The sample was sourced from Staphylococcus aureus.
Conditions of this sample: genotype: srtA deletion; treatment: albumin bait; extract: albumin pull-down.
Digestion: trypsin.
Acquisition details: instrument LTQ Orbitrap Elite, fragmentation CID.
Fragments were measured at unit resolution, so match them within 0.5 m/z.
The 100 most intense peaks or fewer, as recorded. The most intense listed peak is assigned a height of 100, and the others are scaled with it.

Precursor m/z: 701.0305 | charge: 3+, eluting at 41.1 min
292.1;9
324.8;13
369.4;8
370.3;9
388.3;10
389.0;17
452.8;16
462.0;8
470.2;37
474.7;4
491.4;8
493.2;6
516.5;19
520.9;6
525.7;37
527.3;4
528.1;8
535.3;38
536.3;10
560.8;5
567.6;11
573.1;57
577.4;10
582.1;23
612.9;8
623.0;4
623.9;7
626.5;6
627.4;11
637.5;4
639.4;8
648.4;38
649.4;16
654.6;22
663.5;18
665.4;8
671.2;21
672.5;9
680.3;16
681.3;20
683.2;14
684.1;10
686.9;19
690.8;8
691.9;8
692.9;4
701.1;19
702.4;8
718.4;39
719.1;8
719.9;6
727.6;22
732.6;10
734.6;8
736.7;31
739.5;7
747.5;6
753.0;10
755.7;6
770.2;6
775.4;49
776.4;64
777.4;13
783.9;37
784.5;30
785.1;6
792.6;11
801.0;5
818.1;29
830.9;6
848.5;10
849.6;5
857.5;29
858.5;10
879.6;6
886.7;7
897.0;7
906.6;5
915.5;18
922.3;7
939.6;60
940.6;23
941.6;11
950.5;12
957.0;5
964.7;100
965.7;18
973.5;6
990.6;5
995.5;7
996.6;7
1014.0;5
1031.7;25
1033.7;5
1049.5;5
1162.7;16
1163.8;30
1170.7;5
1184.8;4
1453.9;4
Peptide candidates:
#1 TAYKGALQDTIYQLM[Oxidation]GGVR	very strong, 99%
Chemical formula: C92H149N25O29S
Calculated mass: 2100.0674 Da
Precursor mass error: +1.1 ppm
Bonds covered: 8 of 18
Protein's organism: Staphylococcus aureus
Measured neutral mass: 2100.070 Da
Matched peaks: 324.8 = y(6)^2; 370.3 = y(4)-18; 388.3 = y(4); 389.0 = y(7)^2; 470.2 = y(8)^2; 516.5 = b(10)-18^2; 525.7 = b(10)^2; 535.3 = y(5); 536.3 = y(5) 13C; 573.1 = b(11)-18^2; 577.4 = y(10)^2; 582.1 = b(11)^2; 648.4 = y(6); 649.4 = y(6) 13C; 654.6 = b(12)-18^2; 663.5 = b(12)^2; 718.4 = b(13)-18^2; 727.6 = b(13)^2; 755.7 = y(13)^2; 776.4 = y(7); 777.4 = y(7) 13C; 783.9 = b(14)^2; 848.5 = b(15)-18^2; 857.5 = b(15)^2; 939.6 = y(8); 940.6 = y(8) 13C; 1049.5 = b(10); 1162.7 = b(11); 1453.9 = b(13)